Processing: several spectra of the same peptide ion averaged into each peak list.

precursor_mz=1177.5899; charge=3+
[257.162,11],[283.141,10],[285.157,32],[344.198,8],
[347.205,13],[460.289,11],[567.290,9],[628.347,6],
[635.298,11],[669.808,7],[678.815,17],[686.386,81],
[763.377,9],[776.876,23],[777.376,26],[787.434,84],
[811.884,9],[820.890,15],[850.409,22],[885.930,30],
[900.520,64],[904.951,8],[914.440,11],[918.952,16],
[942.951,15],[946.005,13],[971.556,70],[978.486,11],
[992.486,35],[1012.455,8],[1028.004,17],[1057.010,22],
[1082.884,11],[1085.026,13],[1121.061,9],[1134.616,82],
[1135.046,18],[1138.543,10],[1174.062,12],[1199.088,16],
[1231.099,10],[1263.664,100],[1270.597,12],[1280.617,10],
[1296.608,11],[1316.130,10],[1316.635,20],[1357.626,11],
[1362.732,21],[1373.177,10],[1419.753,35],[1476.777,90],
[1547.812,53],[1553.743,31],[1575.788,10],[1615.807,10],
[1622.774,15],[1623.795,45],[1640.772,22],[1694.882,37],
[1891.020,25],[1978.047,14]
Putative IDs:
- ANVPGGASFKDHDTGVSPVFAGGVEYAITPEIATR [99%]
Chemical formula: C157H240N42O51 | Explained intensity: 76% | Backbone bonds with an ion: 18 of 34
Explained peaks: 257.162 is a3; 283.141 is int. PGGA; 285.157 is b3; 344.198 is int. PVF; 347.205 is y3; 460.289 is y4; 567.290 is b7; 686.386 is y6; 777.376 is b16++; 787.434 is y7; 811.884 is b17-H2O++; 820.890 is b17++; 900.520 is y8; 918.952 is b19++; 946.005 is y18++; 971.556 is y9; 992.486 is b20++; 1028.004 is b21++; 1082.884 is y32+++; 1085.026 is b23++; 1134.616 is y10; 1199.088 is b25++; 1263.664 is y11; 1280.617 is b26++; 1296.608 is b13; 1316.130 is b27++; 1316.635 is b27++ isotope; 1362.732 is y12; 1419.753 is y13; 1476.777 is y14; 1547.812 is y15; 1553.743 is b16; 1622.774 is b17-H2O; 1640.772 is b17; 1694.882 is y16; 1891.020 is y18; 1978.047 is y19

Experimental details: This sample is of Escherichia coli origin. Fragmentation technique: HCD.